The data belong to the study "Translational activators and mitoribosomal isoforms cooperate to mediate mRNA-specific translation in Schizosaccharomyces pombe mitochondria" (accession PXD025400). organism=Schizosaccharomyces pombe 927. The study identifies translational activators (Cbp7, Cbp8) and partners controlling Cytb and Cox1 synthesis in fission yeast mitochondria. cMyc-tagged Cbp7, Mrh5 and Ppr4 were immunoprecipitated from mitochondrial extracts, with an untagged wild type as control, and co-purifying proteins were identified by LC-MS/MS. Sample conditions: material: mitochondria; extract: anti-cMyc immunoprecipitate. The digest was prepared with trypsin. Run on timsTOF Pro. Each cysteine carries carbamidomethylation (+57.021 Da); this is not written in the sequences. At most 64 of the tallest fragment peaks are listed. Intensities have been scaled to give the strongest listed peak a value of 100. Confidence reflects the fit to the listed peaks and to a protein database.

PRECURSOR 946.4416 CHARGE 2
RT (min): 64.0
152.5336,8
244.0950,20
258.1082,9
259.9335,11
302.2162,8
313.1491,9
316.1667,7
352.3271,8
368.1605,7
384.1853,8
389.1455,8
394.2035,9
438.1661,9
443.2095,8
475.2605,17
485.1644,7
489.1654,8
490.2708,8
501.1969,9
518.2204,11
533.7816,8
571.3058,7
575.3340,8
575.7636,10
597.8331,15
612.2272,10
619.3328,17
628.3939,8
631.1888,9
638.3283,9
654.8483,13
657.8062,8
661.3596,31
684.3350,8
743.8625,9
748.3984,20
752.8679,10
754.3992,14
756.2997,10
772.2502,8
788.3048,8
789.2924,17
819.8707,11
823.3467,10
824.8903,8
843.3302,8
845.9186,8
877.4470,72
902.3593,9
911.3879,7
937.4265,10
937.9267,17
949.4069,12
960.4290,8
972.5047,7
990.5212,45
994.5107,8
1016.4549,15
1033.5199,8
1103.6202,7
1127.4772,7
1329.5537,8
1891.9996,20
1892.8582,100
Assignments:
244.0950  b2
475.2605  y4
501.1969  b4
612.2272  b5-NH3
661.3596  y6
748.3984  y7
772.2502  b6-NH3
789.2924  b6
824.8903  y14²⁺
877.4470  y8
902.3593  b7
937.4265  parent-H2O²⁺
937.9267  parent-NH3²⁺
972.5047  y9-H2O
990.5212  y9
1103.6202  y10
1127.4772  b9-NH3
Peptide: NEQEQCLIESSVNSVR - 0.99
Mods: only the fixed ones; Precursor mass error: -2.9 ppm; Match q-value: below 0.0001; Protein's organism: Schizosaccharomyces pombe; Precursor neutral mass: 1890.869 Da